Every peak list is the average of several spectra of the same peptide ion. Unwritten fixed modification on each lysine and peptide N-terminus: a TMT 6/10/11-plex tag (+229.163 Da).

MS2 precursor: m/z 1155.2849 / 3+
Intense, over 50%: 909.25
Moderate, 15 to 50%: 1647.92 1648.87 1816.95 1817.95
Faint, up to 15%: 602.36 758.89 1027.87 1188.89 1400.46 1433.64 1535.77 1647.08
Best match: DGLSPASSDQVFTLPGPDFDVPTLLAAFK (tentative)
Peak labels: b4+ 602.36; b13-H2O++ 758.89; y15++ 909.25; y9+ 1188.89; b25++ 1400.46; b12+ 1433.64; b14+ 1647.92; b14+ M+1 1648.87; y15+ 1816.95; y15+ M+1 1817.95

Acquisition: Source organism: Zea mays. Frag. method: CID. Expect fragment mass errors of up to 0.5 m/z.